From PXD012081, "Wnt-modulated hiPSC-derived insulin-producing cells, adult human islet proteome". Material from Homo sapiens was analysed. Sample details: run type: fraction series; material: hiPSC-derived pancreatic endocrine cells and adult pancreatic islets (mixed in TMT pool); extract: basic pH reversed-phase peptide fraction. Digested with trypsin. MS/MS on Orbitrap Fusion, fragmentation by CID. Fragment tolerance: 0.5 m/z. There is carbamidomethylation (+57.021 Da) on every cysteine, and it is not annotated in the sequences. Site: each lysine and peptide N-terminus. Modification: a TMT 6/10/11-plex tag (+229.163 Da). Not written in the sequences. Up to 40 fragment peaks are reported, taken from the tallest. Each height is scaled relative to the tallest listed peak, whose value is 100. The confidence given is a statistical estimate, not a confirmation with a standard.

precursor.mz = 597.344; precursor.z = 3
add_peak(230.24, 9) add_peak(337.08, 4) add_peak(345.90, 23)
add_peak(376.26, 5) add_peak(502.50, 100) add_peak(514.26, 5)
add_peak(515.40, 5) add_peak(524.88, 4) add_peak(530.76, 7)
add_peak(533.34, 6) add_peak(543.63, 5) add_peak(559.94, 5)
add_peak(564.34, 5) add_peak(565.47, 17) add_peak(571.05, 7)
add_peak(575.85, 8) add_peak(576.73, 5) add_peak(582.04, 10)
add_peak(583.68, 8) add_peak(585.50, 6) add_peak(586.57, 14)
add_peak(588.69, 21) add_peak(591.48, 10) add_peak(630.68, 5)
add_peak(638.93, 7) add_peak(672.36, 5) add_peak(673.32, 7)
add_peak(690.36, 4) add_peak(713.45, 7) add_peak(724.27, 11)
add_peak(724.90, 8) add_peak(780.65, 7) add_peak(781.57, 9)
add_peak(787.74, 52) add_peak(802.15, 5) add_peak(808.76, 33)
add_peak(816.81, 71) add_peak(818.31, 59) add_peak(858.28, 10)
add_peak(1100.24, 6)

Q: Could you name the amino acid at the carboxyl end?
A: Arginine (R)

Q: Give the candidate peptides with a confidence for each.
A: LGNSADALESAKR, 99%

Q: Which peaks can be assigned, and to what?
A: 345.90 -> y4²⁺, 502.50 -> y7²⁺, 514.26 -> b3, 515.40 -> y2-NH3, 559.94 -> y8²⁺, 586.57 -> y9-H2O²⁺ or y3-NH3, 591.48 -> precursor-H2O³⁺, 638.93 -> y10²⁺, 690.36 -> y4, 724.27 -> y12²⁺, 808.76 -> b12²⁺, 858.28 -> b7

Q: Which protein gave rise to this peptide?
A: Peroxisomal membrane protein 11B (PEX11B, O96011), residues 61 to 73.

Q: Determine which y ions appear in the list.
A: y4, y7, y8, y10 and y12.

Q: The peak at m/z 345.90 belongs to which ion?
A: For m/z 345.90, the assignment is y4²⁺: the last 4 residues (SAKR), charge 2+.